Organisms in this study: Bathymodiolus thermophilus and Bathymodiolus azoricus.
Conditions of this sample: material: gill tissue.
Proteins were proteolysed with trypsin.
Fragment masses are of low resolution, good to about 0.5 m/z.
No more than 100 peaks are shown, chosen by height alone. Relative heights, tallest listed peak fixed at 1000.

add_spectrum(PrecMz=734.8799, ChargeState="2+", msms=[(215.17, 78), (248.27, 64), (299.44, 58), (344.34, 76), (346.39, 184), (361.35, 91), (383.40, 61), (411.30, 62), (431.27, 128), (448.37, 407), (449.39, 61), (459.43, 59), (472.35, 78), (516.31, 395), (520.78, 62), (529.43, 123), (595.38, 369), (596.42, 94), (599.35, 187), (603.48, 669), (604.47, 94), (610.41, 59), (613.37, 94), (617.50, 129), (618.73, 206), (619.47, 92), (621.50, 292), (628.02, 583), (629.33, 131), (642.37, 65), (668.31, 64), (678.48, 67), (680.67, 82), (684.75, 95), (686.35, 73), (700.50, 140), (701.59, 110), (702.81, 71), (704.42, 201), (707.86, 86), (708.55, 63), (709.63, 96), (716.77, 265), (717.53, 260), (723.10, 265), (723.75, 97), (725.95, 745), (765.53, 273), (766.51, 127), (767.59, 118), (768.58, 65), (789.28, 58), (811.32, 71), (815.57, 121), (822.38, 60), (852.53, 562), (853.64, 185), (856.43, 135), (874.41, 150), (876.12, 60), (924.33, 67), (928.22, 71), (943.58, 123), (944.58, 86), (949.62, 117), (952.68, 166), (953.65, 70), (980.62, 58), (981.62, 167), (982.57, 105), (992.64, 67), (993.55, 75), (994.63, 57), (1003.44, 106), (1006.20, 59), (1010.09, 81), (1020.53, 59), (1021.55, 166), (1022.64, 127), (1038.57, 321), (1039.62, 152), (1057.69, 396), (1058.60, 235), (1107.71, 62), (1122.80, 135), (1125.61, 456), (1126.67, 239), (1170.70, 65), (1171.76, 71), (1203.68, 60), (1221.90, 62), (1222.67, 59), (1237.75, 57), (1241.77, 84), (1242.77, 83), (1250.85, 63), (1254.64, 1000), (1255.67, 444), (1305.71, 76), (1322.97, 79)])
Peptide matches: {"TIESGESGIFSLTK": "99%"}
Mods: none | Precursor mass error: -0.3 ppm | Explained intensity: 52% | Bonds covered: 11 of 13 | Order not shown by the fragments: T1-I2, T13-K14
Explained peaks:
m/z 215.17: b2
m/z 248.27: y2
m/z 361.35: y3
m/z 383.40: y7++
m/z 431.27: b4
m/z 448.37: y4
m/z 449.39: y4 13C
m/z 595.38: y5
m/z 596.42: y5 13C
m/z 599.35: b6-H2O
m/z 628.02: y12++
m/z 686.35: b7-H2O
m/z 704.42: b7
m/z 708.55: y6
m/z 725.95: parent-H2O++
m/z 765.53: y7
m/z 766.51: y7 13C
m/z 852.53: y8
m/z 853.64: y8 13C
m/z 856.43: b9-H2O
m/z 874.41: b9
m/z 981.62: y9
m/z 982.57: y9 13C
m/z 993.55: a10
m/z 1003.44: b10-H2O
m/z 1020.53: y10-H2O
m/z 1021.55: b10
m/z 1022.64: b10 13C
m/z 1038.57: y10
m/z 1039.62: y10 13C
m/z 1107.71: y11-H2O
m/z 1125.61: y11
m/z 1126.67: y11 13C
m/z 1203.68: b12-H2O
m/z 1254.64: y12
m/z 1255.67: y12 13C
m/z 1305.71: b13-NH3